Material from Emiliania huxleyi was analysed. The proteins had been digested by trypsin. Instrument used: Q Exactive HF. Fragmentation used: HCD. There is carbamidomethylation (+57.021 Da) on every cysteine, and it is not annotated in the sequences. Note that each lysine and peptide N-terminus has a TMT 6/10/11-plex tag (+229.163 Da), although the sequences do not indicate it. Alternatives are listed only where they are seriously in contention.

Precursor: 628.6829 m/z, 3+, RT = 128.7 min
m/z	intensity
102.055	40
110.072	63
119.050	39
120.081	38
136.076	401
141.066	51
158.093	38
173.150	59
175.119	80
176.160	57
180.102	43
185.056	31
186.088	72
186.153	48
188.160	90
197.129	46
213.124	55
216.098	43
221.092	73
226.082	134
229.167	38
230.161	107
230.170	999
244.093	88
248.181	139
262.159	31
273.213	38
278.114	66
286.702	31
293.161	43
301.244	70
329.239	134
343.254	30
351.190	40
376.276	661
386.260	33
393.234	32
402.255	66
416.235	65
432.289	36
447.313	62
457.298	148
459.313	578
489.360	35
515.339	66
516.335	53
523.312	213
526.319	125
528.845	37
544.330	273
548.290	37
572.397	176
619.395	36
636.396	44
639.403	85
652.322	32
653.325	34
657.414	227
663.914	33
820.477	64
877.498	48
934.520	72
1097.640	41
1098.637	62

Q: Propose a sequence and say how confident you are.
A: VQSIYGGANEIM(+15.99)K
Match probability: 0.99

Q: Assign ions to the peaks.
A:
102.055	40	immonium E
110.072	63	?
119.050	39	?
120.081	38	?
136.076	401	immonium Y
141.066	51	?
158.093	38	?
173.150	59	?
175.119	80	?
176.160	57	?
180.102	43	?
185.056	31	?
186.088	72	int GGA
186.153	48	?
188.160	90	?
197.129	46	?
213.124	55	?
216.098	43	?
221.092	73	?
226.082	134	?
229.167	38	?
230.161	107	y2-64^2
230.170	999	cleaved tag
244.093	88	?
248.181	139	?
262.159	31	y2^2
273.213	38	?
278.114	66	int YGG
286.702	31	?
293.161	43	?
301.244	70	a1
329.239	134	b1
343.254	30	?
351.190	40	?
376.276	661	y1
386.260	33	?
393.234	32	?
402.255	66	?
416.235	65	?
432.289	36	?
447.313	62	?
457.298	148	b2
459.313	578	y2-64
489.360	35	?
515.339	66	?
516.335	53	a3
523.312	213	y2
526.319	125	b3-18
528.845	37	?
544.330	273	b3
548.290	37	?
572.397	176	y3-64
619.395	36	?
636.396	44	y3
639.403	85	b4-18
652.322	32	?
653.325	34	?
657.414	227	b4
663.914	33	?
820.477	64	b5
877.498	48	b6
934.520	72	b7
1097.640	41	?
1098.637	62	?